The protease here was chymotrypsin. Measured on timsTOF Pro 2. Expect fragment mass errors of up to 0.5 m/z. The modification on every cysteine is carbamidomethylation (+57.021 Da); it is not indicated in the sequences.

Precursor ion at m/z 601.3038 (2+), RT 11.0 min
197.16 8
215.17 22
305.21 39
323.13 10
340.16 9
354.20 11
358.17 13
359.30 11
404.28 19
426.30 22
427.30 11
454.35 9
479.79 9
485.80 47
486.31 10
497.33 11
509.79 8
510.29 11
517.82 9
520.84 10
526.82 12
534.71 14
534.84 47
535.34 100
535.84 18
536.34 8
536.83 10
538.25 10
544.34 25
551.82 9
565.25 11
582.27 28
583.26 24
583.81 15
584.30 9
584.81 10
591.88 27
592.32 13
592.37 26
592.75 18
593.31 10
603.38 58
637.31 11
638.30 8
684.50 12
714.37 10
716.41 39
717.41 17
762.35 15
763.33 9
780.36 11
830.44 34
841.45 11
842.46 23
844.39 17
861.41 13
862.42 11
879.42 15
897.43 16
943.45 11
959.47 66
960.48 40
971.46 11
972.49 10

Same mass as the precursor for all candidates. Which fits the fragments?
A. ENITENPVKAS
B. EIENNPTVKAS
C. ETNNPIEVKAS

Candidate B, EIENNPTVKAS. The number of matched b and y ions is 5 for A, 9 for B and 6 for C.

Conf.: 99%
Peak annotations: a2 = 215.17, y3 = 305.21, b3-H2O = 354.20, y4 = 404.28, b4 = 486.31, b5-H2O = 582.27, precursor-H2O++ = 592.37, y7 = 716.41, y7 iso1 = 717.41, b7-H2O = 780.36, y8 = 830.44, b8-H2O = 879.42, b8 = 897.43, y9 = 959.47, y9 iso1 = 960.48